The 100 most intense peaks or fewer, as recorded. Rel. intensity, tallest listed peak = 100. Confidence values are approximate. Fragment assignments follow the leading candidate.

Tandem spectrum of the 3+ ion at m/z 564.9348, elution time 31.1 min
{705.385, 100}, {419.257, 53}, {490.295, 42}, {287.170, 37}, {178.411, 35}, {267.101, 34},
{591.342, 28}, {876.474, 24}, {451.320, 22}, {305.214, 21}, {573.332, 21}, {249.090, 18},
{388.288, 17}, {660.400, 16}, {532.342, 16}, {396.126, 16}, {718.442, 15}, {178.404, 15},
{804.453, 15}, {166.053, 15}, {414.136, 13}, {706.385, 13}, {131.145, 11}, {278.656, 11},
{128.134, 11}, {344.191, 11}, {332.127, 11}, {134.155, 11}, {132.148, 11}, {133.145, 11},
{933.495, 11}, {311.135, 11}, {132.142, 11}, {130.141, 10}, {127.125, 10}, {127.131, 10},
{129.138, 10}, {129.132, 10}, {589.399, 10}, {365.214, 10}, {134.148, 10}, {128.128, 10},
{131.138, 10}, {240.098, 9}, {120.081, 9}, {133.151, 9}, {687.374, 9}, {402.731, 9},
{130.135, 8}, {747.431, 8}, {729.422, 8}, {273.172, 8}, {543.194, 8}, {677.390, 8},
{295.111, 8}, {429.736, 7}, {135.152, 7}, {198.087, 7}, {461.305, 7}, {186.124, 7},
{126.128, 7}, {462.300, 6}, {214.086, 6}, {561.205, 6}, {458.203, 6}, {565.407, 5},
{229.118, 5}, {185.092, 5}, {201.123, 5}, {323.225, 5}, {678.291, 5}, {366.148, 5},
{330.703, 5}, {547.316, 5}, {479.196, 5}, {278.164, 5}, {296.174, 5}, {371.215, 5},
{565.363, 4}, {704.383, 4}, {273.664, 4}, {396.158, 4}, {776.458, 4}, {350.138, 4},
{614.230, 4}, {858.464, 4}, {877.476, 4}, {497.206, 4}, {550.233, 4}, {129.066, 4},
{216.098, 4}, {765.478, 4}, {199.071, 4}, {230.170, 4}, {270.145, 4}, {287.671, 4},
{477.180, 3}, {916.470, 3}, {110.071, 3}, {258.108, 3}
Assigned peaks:
166.053	y1+
267.101	y2+
419.257	b1+
490.295	b2+
591.342	b3+
705.385	b4+
804.453	b5+
933.495	b6+
249.090	y2-H2O+
614.230	y5-H2O+
573.332	b3-H2O+
687.374	b4-H2O+
916.470	b6-NH3+
462.300	a2+
677.390	a4+
776.458	a5+
366.148	int. SFM
120.081	immonium F
305.214	intact tag
126.128	reporter ion
127.125	reporter ion
127.131	reporter ion
128.128	reporter ion
128.134	reporter ion
129.132	reporter ion
129.138	reporter ion
130.135	reporter ion
130.141	reporter ion
131.138	reporter ion
131.145	reporter ion
132.142	reporter ion
132.148	reporter ion
133.145	reporter ion
133.151	reporter ion
134.148	reporter ion
134.155	reporter ion
135.152	reporter ion
706.385	b4+ isotope
Leading candidate: (tmtpro)-NATNVEQSFMTM(ox) [firm]
Modified residues: a TMTpro tag on the N-terminus and oxidation on M12
Chemical formula: C64[13C]7H114N16[15N]2O25S2
Precursor mass error: +0.4 ppm
Intensity explained: 53%
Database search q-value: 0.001
Protein: Ras-related protein Rab-1A (RAB1A, P62820)
Measured neutral mass: 1691.783 Da

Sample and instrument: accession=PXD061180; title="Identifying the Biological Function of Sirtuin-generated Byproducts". Sample: Homo sapiens. Cleavage enzyme: trypsin. Data were collected with HCD fragmentation on Orbitrap Fusion Lumos.